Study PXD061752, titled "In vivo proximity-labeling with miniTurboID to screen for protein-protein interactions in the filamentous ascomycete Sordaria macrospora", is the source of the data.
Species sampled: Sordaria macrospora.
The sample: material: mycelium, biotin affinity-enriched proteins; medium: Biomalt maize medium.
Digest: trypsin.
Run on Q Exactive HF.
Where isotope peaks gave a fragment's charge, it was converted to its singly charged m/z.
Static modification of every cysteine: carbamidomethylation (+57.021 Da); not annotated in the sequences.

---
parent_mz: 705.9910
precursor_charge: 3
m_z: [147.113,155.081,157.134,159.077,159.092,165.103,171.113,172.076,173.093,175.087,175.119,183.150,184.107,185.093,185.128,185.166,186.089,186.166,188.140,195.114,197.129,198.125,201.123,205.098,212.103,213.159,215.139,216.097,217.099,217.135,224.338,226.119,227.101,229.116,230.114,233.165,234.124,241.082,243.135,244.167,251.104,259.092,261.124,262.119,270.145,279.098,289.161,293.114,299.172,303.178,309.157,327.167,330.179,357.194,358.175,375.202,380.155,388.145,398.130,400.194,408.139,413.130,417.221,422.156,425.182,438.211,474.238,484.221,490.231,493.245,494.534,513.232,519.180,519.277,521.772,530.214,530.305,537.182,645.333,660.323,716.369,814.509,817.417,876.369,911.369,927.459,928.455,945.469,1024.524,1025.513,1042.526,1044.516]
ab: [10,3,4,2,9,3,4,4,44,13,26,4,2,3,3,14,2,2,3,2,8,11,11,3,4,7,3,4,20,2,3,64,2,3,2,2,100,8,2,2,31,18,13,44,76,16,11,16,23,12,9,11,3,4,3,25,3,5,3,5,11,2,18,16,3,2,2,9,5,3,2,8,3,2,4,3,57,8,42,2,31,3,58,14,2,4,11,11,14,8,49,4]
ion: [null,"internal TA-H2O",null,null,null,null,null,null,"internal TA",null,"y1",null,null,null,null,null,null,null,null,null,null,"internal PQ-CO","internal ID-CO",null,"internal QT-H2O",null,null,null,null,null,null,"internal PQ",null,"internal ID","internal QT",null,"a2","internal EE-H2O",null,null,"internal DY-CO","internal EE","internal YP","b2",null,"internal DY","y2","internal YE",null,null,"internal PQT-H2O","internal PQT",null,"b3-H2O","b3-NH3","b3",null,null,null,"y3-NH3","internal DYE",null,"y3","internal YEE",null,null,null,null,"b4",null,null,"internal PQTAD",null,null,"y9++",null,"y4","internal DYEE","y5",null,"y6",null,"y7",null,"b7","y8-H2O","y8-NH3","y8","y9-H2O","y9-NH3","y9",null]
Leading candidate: NFIDYEEYPQTADIQNR
Confidence: 0.99
Mods: none
Chemical formula: C93H134N24O33
Share of listed intensity explained: 72%
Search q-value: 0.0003
Protein: Glutamate decarboxylase (SMACR_12755, A0A8S8ZNC3)
Location: 109-125
Taxon: Sordaria macrospora
Stretches of unproven order: N1-F2, Y5-E7